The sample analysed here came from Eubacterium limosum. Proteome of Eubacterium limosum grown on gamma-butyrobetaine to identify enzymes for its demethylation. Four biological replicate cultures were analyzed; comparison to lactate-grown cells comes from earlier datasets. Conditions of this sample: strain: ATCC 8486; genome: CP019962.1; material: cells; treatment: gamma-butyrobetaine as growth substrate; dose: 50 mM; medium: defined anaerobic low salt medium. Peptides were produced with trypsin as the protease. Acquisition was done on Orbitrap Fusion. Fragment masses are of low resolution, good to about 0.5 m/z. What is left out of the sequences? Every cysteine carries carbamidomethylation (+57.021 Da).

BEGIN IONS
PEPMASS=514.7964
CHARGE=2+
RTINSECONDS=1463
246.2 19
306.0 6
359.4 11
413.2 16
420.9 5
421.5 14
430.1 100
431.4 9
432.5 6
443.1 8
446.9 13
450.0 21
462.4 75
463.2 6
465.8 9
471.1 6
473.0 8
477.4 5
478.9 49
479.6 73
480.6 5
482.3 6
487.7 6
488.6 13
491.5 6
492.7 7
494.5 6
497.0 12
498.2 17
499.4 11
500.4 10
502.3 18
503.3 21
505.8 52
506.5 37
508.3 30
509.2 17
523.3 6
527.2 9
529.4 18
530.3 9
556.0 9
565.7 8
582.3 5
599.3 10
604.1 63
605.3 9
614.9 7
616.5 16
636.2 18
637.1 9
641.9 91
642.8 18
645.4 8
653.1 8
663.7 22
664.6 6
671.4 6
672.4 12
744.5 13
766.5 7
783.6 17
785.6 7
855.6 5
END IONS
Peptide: GLNQSVALAR (prob. 0.99)
PTMs: none
Calculated mass: 1027.5774 Da
Matched intensity: 26%
Backbone bonds with an ion: 6 of 9
Protein match: Ribokinase (rbsK, A0AAC9QXL4)
Location: 39-48
Organism: Eubacterium limosum
Peaks accounted for:
  246.2 y2
  359.4 y3
  529.4 y5
  616.5 y6
  744.5 y7
  413.2 b4
  599.3 b6
  783.6 b8
  482.3 b5-H2O
  582.3 b6-NH3
  766.5 b8-NH3
  430.1 y4 or y8^2
  505.8 precursor-H2O^2
  530.3 y5 isotope